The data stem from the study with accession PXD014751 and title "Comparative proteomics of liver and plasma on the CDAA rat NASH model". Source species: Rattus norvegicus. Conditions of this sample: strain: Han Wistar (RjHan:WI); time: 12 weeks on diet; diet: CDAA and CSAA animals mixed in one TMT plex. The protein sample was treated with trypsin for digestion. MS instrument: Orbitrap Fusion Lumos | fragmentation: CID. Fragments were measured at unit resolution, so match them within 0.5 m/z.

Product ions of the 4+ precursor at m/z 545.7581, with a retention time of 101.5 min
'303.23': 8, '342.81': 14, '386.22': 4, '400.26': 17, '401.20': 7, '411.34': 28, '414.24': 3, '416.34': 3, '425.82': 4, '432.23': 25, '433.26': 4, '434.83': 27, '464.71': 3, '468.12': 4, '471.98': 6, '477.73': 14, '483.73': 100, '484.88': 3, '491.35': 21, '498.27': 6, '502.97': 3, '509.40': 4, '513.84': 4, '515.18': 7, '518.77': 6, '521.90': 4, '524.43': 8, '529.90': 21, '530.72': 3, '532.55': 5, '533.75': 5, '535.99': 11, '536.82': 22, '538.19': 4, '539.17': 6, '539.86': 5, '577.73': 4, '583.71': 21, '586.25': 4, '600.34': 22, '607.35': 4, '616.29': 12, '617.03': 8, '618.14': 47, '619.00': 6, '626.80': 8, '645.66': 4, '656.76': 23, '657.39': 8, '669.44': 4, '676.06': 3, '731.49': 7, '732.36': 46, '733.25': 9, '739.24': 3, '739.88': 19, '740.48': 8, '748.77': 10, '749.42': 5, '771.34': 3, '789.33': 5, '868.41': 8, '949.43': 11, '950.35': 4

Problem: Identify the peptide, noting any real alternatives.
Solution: [TMT6plex]-WSNDGC[Carbamidomethyl]HILPSHDEGAR, high

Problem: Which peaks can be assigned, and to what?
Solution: 303.23 y3; 342.81 y6^2; 411.34 y11^3; 414.24 y4-H2O; 416.34 b1; 432.23 y4; 433.26 y4 M+1; 434.83 y8^2; 483.73 y13^3; 491.35 y9^2; 600.34 b8^2 or b3-NH3; 616.29 y11^2; 656.76 b9^2; 732.36 b4; 733.25 b4 M+1; 739.88 b11-H2O^2; 748.77 b11^2; 789.33 b5; 868.41 y8; 949.43 b6; 950.35 b6 M+1

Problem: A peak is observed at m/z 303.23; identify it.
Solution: m/z 303.23 is labelled y3, which refers to the last 3 residues (GAR), charge 1+.

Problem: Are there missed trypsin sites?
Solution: No site was missed.

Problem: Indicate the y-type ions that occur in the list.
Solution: y3, y4, y6, y8, y9, y11 and y13.